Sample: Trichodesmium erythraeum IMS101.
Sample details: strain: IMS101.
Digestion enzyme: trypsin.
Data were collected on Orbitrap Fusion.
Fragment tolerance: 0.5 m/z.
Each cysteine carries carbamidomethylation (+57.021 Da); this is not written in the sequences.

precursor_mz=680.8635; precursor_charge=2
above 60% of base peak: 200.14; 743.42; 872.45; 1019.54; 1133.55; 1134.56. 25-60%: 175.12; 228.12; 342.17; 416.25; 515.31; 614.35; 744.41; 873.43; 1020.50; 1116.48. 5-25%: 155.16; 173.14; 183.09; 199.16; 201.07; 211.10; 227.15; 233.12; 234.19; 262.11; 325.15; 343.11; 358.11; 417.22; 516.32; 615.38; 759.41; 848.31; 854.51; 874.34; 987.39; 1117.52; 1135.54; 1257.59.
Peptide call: NLNFEEVVGAIR
Estimated confidence: 99%
Alternatives: none
Mods: none | Theoretical neutral mass: 1359.7147 Da | Cleavages seen: 8 of 11 | Taxon: Trichodesmium erythraeum | Measured neutral mass: 1359.712 Da | Order taken from the database: N1-L2, G9-I11
Assignments:
mz,ion
175.12,y1
200.14,a2
211.10,b2-NH3
228.12,b2
325.15,b3-NH3
342.17,b3
416.25,y4
417.22,y4+i
515.31,y5
516.32,y5+i
614.35,y6
615.38,y6+i
743.42,y7
744.41,y7+i
854.51,y8-H2O
872.45,y8
873.43,y8+i
1019.54,y9
1020.50,y9+i
1133.55,y10
1134.56,y10+i